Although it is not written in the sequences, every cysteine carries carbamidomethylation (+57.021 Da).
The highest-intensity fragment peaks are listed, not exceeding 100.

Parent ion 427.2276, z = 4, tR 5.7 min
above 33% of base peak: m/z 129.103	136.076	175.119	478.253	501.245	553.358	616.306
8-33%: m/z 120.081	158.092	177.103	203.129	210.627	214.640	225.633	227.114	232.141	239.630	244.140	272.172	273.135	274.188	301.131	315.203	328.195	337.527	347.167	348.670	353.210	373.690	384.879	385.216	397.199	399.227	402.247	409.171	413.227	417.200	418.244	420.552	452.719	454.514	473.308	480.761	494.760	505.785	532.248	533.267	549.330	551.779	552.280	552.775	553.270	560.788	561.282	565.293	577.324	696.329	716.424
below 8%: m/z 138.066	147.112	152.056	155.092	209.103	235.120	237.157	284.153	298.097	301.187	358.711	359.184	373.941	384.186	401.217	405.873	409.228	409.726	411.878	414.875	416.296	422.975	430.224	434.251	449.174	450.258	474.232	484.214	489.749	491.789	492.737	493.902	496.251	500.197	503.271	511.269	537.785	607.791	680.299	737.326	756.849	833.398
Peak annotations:
- 136.076: imm(Y)
- 158.092: y1-NH3
- 175.119: y1
- 227.114: b2-NH3
- 239.630: b4^2
- 244.140: b2
- 337.527: b9^3
- 348.670: y5^2
- 353.210: b6^2
- 401.217: y3-NH3
- 417.200: y6^2
- 418.244: y3
- 422.975: precursor-NH3^4
- 430.224: b11^3
- 434.251: int KPAH
- 450.258: a4
- 452.719: y7^2
- 478.253: b4
- 501.245: y8^2
- 505.785: b9^2
- 511.269: b13^3
- 533.267: y4
- 549.330: a5
- 565.293: y9^2
- 577.324: b5
- 696.329: y5
- 833.398: y6
Shortlist:
#1 SRPHVKPAHYDKDR 0.99
Modified residues: none; Theoretical neutral mass: 1704.8808 Da; Explained intensity: 37%; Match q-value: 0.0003; Organism: Mus musculus; Residues whose order the peaks leave open: S1-R2, P3-H4, K12-D13

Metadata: The sample was obtained from Mus musculus. Experimental condition: material: testis lysate; time: 17-18 days postpartum; treatment: anti-DICER immunoprecipitation; extract: immunoprecipitate, on-bead trypsin digest. The peptides result from digestion with trypsin. Mass spectrometer Q Exactive HF-X, fragmentation HCD.